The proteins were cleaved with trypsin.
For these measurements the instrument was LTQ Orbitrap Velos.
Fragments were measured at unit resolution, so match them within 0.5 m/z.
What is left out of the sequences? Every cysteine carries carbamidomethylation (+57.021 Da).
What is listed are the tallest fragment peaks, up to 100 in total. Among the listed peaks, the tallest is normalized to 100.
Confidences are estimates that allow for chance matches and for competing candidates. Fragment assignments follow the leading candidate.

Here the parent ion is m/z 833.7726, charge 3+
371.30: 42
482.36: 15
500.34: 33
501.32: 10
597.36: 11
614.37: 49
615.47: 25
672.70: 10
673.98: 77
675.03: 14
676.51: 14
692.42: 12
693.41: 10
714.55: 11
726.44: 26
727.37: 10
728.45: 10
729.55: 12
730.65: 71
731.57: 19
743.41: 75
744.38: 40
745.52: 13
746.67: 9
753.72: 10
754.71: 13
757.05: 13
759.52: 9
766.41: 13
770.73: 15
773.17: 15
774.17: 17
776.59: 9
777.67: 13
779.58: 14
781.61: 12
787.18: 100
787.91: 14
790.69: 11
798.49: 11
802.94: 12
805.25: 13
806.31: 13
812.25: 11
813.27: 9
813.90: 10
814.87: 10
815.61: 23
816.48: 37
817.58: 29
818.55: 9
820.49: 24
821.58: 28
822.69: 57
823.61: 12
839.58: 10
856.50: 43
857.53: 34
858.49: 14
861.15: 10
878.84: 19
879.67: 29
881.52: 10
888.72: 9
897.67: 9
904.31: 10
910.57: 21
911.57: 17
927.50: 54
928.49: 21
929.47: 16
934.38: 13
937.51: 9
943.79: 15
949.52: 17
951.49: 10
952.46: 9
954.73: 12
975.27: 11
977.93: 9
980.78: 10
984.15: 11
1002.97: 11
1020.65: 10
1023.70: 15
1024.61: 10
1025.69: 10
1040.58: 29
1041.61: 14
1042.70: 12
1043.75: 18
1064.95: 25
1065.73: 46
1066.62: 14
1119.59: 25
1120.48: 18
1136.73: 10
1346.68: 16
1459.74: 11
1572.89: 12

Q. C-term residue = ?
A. R (arginine).

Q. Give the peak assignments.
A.
y3 +PVR	371.30
y4 +E	500.34
y5 +N	614.37
y6 +E	743.41
y7 +L	856.50
y8 +A	927.50
y9 +L	1040.58
b7	692.42
b8 +Q	820.49
b9 +E	949.52
b11 +AV	1119.59
b13 +NL	1346.68
b13^2+	673.98
b14 +L	1459.74
b14^2+	730.65
b15 +L	1572.89
b15^2+	787.18
b16^2+ +A	822.69
b18^2+ +LE	943.79
y4-H2O	482.36
y5-NH3	597.36
y6-NH3	726.44
y10-NH3	1136.73
y4 iso1	501.32
y5 iso1	615.47
y6-NH3 iso1	727.37
y6 iso1	744.38
y8 iso1	928.49
y9 iso1	1041.61
b11 iso1	1120.48

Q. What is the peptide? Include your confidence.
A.
  YVEASAAQEAVNLLLALENEPVR (0.99)